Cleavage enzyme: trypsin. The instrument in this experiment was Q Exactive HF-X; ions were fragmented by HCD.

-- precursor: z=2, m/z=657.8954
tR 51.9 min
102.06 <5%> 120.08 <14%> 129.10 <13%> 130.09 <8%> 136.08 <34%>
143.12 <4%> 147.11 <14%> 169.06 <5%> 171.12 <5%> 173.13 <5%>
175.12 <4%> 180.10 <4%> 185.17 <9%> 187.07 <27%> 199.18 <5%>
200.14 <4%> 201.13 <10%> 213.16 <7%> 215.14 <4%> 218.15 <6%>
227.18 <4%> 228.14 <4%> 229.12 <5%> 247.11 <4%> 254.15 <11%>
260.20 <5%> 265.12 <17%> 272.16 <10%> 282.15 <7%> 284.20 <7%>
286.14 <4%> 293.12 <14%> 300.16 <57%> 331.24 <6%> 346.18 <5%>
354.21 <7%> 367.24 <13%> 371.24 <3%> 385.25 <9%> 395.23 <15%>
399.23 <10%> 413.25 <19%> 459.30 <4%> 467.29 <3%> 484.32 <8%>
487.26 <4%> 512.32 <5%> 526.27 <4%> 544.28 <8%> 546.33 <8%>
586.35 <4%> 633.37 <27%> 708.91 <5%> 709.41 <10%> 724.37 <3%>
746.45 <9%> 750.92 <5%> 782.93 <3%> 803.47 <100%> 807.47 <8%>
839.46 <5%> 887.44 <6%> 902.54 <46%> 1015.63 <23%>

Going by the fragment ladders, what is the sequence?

The precursor, m/z 657.8954 with charge state 2+, has neutral mass 1313.776 Da.

With water plus a proton (19.018) as the starting point, the y ladder from the C-terminus reads:
y1 147.11: +128.09 = K
y2 260.20: +113.09 = L/I
y3 331.24: +71.04 = A
y ion 459.30: +128.06 = maybe Q, or A + G; order not shown
y ion 546.33: +87.03 = S
y ion 633.37: +87.04 = S
y ion 746.45: +113.08 = L/I
y ion 803.47: +57.02 = G
y ion 902.54: +99.07 = V
y ion 1015.63: +113.09 = L/I
MH+ exceeds the last y ion by 299.15, corresponding to maybe L/I + W; order not shown

Reading the b ions from the N-terminus, with a proton (1.007) as the start:
b ion 187.07: +186.06 = maybe W, or A + D, or E + G; order not shown
b ion 300.16: +113.09 = L/I
b ion 413.25: +113.09 = L/I
b ion 512.32: +99.07 = V

Reading, N- to C-terminus: <gap 186.06>LLVGLSS<gap 128.06>ALK (unresolved stretches are given as masses). Read L as L or I.

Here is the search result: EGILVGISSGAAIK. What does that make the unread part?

186.06: EG, 186.064 by calculation
128.06: GA, 128.059 by calculation
Peptide mass: 1313.755 Da (calculated).

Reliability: 99%
Assignments: 102.06 is a1; 129.10 is y1-H2O; 130.09 is y1-NH3; 143.12 is int GI-CO; 147.11 is y1; 169.06 is b2-H2O; 171.12 is int GI; 173.13 is int IS-CO; 185.17 is int LV-CO; 187.07 is b2; 199.18 is int IL-CO; 201.13 is int IS; 213.16 is int LV; 227.18 is int IL; 260.20 is y2; 272.16 is a3; 282.15 is b3-H2O; 284.20 is int GIL; 300.16 is b3; 331.24 is y3; 385.25 is y4-NH3; 395.23 is b4-H2O; 413.25 is b4; 459.30 is y5; 484.32 is a5; 512.32 is b5; 546.33 is y6; 633.37 is y7; 746.45 is y8; 803.47 is y9; 902.54 is y10; 1015.63 is y11